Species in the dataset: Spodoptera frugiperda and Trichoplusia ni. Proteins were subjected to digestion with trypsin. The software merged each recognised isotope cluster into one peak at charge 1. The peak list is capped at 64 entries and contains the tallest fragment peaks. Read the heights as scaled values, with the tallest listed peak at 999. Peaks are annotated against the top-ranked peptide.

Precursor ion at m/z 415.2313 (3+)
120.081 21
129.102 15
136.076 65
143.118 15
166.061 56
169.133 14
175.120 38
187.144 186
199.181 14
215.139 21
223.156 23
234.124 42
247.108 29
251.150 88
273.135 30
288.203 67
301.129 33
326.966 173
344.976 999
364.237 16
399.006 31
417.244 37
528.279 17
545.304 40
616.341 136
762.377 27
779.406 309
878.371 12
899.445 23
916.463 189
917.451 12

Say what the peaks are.
175.12	y1
288.20	y2
417.24	y3
545.30	y4
616.34	y5
779.41	y6
916.46	y7
215.14	b2
528.28	y4-NH3
762.38	y6-NH3
899.45	y7-NH3
187.14	a2
223.16	int(IH-CO)
251.15	int(IH)
273.14	int(HY-CO)
301.13	int(HY)
364.24	int(LIH)
136.08	imm Y

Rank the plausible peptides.
TLIHYAQEIR [0.99]

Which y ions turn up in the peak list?
y1, y2, y3, y4, y5, y6 and y7.

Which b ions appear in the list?
b2.

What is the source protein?
Gastric triacylglycerol lipase-like (LOC113500131, A0A7E5W7L1, Trichoplusia ni), residues 431 to 440.

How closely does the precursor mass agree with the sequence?
theoretical_mz=415.2313; error=0.0 ppm.